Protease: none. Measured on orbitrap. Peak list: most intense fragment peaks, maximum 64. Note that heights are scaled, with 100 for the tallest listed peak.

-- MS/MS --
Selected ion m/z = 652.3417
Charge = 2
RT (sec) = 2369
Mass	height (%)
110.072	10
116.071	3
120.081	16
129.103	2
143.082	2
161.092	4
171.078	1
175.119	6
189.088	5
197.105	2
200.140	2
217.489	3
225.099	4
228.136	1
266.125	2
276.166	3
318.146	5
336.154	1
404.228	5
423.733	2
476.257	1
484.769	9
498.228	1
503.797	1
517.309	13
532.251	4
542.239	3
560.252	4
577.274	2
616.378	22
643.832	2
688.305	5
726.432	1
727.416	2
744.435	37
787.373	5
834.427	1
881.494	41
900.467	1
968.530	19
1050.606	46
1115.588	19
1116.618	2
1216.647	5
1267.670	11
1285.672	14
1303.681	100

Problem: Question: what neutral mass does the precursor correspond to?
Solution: The value is 1302.669 Da, the product of (m/z − 1.00728) and 2.

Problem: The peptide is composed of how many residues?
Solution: 11 residues in total.

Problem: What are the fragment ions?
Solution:
- y1, 175.12
- y2, 276.17
- y3, 404.23
- y4, 517.31
- y5, 616.38
- y6, 744.44
- y7, 881.49
- y8, 968.53
- y8++, 484.77
- y9, 1115.59
- y10, 1216.65
- b2, 189.09
- b3, 336.15
- b5, 560.25
- b6, 688.31
- b7, 787.37
- b8, 900.47
- y6-H2O, 726.43
- y6-NH3, 727.42
- y8-NH3++, 476.26
- b2-H2O, 171.08
- b3-H2O, 318.15
- b5-H2O, 542.24
- a2, 161.09
- a5, 532.25
- parent-NH3++, 643.83
- parent, 1303.68
- SH-CO internal, 197.11
- QV-CO internal, 200.14
- SH internal, 225.10
- QV internal, 228.14
- HQ internal, 266.13
- immonium H, 110.07
- immonium F, 120.08

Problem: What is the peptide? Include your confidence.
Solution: STFSHQVLQTR
Certainty: firm